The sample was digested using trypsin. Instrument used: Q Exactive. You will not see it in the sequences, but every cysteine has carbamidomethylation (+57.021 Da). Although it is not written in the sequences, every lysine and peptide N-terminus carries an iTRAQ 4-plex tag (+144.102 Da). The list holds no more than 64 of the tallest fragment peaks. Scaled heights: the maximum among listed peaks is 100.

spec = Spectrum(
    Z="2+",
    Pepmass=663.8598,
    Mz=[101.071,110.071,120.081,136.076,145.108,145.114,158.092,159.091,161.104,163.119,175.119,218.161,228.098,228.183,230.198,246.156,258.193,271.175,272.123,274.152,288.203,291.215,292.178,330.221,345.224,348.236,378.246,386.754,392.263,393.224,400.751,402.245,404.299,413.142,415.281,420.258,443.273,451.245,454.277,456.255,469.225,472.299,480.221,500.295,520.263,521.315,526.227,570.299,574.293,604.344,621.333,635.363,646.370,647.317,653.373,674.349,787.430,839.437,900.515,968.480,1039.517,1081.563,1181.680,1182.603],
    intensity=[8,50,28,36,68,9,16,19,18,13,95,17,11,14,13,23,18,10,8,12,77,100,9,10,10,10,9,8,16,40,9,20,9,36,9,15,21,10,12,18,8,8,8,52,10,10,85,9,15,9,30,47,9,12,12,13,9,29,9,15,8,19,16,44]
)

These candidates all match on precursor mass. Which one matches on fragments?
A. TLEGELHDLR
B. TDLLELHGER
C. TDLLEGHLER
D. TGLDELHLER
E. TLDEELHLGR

TLEGELHDLR, listed as A. Matched b and y fragment ions: 11 for A, 3 for B, 3 for C, 3 for D and 5 for E.

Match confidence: 0.99
Peaks accounted for: 175.119 [y1 +R], 288.203 [y2 +L], 653.373 [y5 +LHD], 839.437 [y7 +GE], 968.480 [y8 +E], 1081.563 [y9 +L], 246.156 [b1 +T], 674.349 [b5], 787.430 [b6 +L], 1039.517 [b8 +HD], 520.263 [b8²⁺], 158.092 [y1-NH3], 271.175 [y2-NH3], 635.363 [y5-H2O], 218.161 [a1], 110.071 [Imm-H], 145.108 [intact tag]